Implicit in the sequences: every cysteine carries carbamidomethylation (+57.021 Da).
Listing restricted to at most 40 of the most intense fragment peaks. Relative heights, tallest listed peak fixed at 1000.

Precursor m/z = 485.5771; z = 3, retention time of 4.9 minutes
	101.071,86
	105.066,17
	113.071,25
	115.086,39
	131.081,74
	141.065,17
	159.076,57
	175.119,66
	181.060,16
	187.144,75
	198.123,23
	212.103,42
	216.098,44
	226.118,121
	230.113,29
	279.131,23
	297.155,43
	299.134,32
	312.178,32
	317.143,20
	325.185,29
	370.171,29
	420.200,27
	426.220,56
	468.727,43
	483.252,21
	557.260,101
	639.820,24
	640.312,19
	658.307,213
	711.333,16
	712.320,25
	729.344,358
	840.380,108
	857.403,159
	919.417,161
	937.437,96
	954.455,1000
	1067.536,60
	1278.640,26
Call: ASQTLPQATMNHR
Match confidence: confident
Calculated mass: 1453.7096 Da
Error: -0.1 ppm
Share of listed intensity explained: 90%
Backbone bonds with an ion: 10 of 12
Matched peaks:
m/z 101.071: imm. Q
m/z 131.081: a2
m/z 141.065: b2-H2O
m/z 159.076: b2
m/z 175.119: y1
m/z 198.123: PQ-CO internal
m/z 212.103: QT-H2O internal
m/z 216.098: SQ internal
m/z 226.118: PQ internal
m/z 230.113: QT internal
m/z 279.131: y4++
m/z 297.155: PQA internal
m/z 299.134: SQT-H2O internal
m/z 312.178: y2
m/z 317.143: SQT internal
m/z 370.171: b4-H2O
m/z 420.200: y7-H2O++
m/z 426.220: y3
m/z 468.727: y8-H2O++
m/z 483.252: b5-H2O
m/z 557.260: y4
m/z 639.820: y11-H2O++
m/z 640.312: y11-NH3++
m/z 658.307: y5
m/z 711.333: y6-H2O
m/z 712.320: y6-NH3
m/z 729.344: y6
m/z 840.380: y7-NH3
m/z 857.403: y7
m/z 937.437: y8-NH3
m/z 954.455: y8
m/z 1067.536: y9
m/z 1278.640: y11-H2O

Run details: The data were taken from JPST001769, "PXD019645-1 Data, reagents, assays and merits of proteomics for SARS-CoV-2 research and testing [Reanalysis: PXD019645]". The digest was prepared with trypsin. Instrument used: Orbitrap Fusion Lumos.